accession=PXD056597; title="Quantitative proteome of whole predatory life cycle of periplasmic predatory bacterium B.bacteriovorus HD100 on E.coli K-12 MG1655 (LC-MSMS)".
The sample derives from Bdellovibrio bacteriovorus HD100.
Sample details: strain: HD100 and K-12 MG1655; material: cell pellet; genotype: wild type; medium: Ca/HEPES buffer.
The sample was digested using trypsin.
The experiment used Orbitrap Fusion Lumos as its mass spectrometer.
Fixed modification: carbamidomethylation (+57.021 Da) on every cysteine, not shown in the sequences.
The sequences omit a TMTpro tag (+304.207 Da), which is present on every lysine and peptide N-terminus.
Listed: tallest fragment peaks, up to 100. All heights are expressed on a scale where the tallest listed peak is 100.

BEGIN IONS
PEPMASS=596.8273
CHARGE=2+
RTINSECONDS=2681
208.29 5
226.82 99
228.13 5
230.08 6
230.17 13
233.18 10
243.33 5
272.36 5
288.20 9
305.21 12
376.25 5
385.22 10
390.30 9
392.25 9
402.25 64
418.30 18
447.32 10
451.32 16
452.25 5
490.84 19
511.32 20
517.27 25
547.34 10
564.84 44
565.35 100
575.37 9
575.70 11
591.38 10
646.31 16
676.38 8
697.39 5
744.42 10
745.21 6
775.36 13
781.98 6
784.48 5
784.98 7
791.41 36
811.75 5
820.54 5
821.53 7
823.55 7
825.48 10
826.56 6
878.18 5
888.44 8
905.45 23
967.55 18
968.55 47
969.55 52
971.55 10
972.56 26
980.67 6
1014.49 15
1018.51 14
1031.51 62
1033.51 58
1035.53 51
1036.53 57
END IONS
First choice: IEEDNLR - confident, 99%
Mods: only the fixed ones
Molecular formula: C44[13C]7H86N12[15N]2O18
Calculated mass: 1191.6420 Da
Share of listed intensity explained: 22%
Cleavages seen: 5 of 6
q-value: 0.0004
Precursor neutral mass: 1191.640 Da
Peaks accounted for: 402.25: y3, 791.41: b4, 517.27: y4, 905.45: b5, 418.30: b1, 646.31: y5, 775.36: y6, 305.21: tag ion, 547.34: b2, 385.22: y3-NH3, 288.20: y2, 390.30: a1, 676.38: b3